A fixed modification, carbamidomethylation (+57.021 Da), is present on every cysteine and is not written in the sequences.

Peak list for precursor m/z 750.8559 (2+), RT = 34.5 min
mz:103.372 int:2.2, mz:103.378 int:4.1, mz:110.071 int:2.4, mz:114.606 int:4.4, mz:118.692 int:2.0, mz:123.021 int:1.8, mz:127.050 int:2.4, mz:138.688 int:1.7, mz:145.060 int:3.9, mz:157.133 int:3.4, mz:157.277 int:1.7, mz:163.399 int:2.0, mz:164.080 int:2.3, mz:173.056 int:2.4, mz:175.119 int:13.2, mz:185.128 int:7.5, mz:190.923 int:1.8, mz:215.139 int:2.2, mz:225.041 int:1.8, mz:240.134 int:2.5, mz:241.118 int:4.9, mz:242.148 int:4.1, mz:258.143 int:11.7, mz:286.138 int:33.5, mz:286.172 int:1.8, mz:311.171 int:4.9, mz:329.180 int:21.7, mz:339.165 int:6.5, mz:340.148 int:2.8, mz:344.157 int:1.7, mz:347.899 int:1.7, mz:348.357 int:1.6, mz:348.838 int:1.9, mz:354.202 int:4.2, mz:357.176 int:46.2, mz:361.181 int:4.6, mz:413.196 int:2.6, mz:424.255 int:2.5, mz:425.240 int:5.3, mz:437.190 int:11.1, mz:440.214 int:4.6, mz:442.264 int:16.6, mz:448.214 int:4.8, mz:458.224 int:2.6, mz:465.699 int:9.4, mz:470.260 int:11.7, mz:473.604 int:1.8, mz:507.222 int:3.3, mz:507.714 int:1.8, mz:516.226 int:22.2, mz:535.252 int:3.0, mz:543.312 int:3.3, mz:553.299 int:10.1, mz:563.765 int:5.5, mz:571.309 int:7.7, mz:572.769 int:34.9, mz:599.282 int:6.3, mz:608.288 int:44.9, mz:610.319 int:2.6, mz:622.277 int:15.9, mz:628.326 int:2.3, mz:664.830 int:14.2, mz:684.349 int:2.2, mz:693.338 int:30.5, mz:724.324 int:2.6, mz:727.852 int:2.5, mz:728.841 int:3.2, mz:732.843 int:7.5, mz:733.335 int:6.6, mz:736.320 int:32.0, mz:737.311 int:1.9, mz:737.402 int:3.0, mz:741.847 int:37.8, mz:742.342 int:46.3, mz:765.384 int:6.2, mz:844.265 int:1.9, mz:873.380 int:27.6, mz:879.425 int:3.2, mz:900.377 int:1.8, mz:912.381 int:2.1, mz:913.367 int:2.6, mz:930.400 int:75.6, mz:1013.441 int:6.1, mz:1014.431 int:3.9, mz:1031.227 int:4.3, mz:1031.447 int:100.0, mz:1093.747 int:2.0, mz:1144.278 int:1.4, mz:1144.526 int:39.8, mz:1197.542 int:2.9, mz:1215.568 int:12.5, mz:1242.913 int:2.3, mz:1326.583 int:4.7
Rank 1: N[Deamidated]GLALTGHNSSSGER
Match confidence: confident, 99%
Other candidates: none in contention
Mods: deamidation on N1 | Formula: C59H97N21O25 | Theoretical neutral mass: 1499.6964 Da | Error: +0.5 ppm | Matched intensity: 88% | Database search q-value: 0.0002 | Protein: Ricin B lectin domain-containing protein (AXG93_4079s1000, A0A176VUP4) | Organism: Marchantia polymorpha
Assignments: 110.071 -> immonium H | 145.060 -> a2 | 157.133 -> internal-LA-CO | 173.056 -> b2 | 175.119 -> y1 | 185.128 -> internal-LA | 215.139 -> internal-LT | 242.148 -> internal-GLA | 258.143 -> a3 | 286.138 -> b3 | 329.180 -> a4 | 339.165 -> b4-H2O | 340.148 -> b4-NH3 | 344.157 -> y3-NH3 | 357.176 -> b4 | 361.181 -> y3 | 437.190 -> y8(2+) | 440.214 -> b9(2+) | 442.264 -> a5 | 448.214 -> y4 | 465.699 -> y9(2+) | 470.260 -> b5 | 507.222 -> y10-H2O(2+) | 507.714 -> y10-NH3(2+) | 516.226 -> y10(2+) | 535.252 -> y5 | 543.312 -> a6 | 553.299 -> b6-H2O | 563.765 -> y11-H2O(2+) | 571.309 -> b6 | 572.769 -> y11(2+) | 599.282 -> b13(2+) | 608.288 -> y12(2+) | 610.319 -> b7-H2O | 622.277 -> y6 | 628.326 -> b7 | 664.830 -> y13(2+) | 693.338 -> y14(2+) | 736.320 -> y7 | 741.847 -> parent-H2O(2+) | 742.342 -> parent-NH3(2+) | 765.384 -> b8 | 873.380 -> y8 | 879.425 -> b9 | 912.381 -> y9-H2O | 913.367 -> y9-NH3 | 930.400 -> y9 | 1013.441 -> y10-H2O | 1014.431 -> y10-NH3 | 1031.447 -> y10 | 1144.526 -> y11 | 1197.542 -> b13 | 1215.568 -> y12 | 1326.583 -> b14

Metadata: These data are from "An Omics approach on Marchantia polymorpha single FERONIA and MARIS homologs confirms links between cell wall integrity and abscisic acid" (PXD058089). Species of origin: Marchantia polymorpha. Recorded for this sample: run type: fraction series; material: thallus with rhizoids; pooled conditions: Tak-1, Tak-2, Mpfer-1, Mpmri-1; extract: strong cation exchange fractionation; fraction: SCX fraction 7. The proteins were cleaved with trypsin. Instrument = Q Exactive Plus; fragmentation = HCD.